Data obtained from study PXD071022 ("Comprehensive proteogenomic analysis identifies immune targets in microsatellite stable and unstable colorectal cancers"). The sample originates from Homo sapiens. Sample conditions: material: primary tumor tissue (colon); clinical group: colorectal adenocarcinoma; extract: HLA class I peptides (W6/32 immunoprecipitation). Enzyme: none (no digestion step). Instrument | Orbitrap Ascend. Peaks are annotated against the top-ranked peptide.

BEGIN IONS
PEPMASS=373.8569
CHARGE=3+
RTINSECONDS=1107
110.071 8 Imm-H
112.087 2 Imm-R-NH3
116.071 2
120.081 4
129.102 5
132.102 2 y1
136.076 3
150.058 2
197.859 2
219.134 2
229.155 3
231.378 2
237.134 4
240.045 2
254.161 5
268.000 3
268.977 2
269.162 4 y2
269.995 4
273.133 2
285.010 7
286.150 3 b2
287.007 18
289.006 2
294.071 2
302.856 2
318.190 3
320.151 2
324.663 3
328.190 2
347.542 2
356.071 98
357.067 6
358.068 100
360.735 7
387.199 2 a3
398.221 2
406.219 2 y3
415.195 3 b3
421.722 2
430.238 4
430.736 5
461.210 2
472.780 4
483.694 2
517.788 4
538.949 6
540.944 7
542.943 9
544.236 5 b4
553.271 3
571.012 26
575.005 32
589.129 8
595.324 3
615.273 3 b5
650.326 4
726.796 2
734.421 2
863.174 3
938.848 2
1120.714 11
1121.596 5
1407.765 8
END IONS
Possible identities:
- REEEAVHHL [very likely, 90%]
Elemental formula: C47H74N16O16
Precursor error: +1.8 ppm
Cleavages seen: 7 of 8
Stretches of unproven order: R1-E2